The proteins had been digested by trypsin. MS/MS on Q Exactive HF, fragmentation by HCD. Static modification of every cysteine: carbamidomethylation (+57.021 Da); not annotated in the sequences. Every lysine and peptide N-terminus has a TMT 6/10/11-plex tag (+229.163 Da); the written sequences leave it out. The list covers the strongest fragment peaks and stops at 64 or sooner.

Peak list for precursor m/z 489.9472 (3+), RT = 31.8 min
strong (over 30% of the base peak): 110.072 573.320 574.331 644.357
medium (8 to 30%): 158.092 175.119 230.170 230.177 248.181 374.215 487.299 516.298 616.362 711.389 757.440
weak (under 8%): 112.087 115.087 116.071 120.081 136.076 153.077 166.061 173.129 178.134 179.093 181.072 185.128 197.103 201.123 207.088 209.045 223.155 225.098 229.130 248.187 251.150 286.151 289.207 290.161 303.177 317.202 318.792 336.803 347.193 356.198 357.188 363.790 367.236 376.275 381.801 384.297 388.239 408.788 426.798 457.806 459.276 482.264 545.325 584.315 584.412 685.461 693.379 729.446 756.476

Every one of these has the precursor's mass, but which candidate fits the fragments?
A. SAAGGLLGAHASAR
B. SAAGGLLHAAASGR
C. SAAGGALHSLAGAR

Which one? C, SAAGGALHSLAGAR. For the b and y ions, the match counts are 6 for A, 6 for B and 14 for C.

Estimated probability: 99%
Ions assigned:
110.072,Imm-H
112.087,Imm-R-NH3
158.092,y1-NH3
173.129,int(SL-CO)
175.119,y1
185.128,int(AL)
197.103,int(HS-CO)
201.123,int(SL)
207.088,int(HS-H2O)
223.155,int(LH-CO)
225.098,int(HS)
229.130,y2-NH3
230.170,whole tag
251.150,int(LH)
286.151,y3-NH3
289.207,a1
303.177,y3
317.202,b1
347.193,y7-H2O^2
356.198,y7^2
357.188,y4-NH3
374.215,y4
388.239,b2
459.276,b3
482.264,b9-H2O^2
487.299,y5
516.298,b4
545.325,a5
573.320,b5
574.331,y6
616.362,a6
644.357,b6
693.379,y7-H2O
711.389,y7
729.446,a7
757.440,b7